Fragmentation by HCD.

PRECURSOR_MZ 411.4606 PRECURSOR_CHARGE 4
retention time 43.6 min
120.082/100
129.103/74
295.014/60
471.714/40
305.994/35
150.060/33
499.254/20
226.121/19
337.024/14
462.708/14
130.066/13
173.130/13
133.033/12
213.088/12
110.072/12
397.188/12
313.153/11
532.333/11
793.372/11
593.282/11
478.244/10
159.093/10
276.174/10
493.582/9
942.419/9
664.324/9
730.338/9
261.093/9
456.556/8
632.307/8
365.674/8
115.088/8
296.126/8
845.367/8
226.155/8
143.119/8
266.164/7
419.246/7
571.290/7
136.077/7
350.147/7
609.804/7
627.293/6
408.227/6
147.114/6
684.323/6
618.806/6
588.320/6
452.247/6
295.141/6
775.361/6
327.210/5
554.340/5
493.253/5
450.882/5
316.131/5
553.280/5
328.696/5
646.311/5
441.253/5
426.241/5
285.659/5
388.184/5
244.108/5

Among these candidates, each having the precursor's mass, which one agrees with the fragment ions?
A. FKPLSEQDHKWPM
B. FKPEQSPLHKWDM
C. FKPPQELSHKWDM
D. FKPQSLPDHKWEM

FKPQSLPDHKWEM, choice D. b and y ions that find a matching peak: 5 for A, 5 for B, 5 for C and 12 for D.

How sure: 99%
Fragment annotation:
mz,ion
120.08,imm. F
471.71,y7^2
150.06,y1
499.25,y12^3
462.71,y7-H2O^2
110.07,imm. H
313.15,int. PQS
793.37,int. PDHKWE
593.28,y4
478.24,int. PDHK
159.09,imm. W
276.17,b2
942.42,y7
664.32,int. PDHKW
730.34,y5
261.09,y2-H2O
456.56,y11^3
365.67,y5^2
845.37,y6
571.29,b5-NH3
350.15,int. PDH
627.29,y10-NH3^2
684.32,y11^2
588.32,b5
452.25,int. HKW
295.14,int. PQS-H2O
426.24,int. PQSL
285.66,b5-H2O^2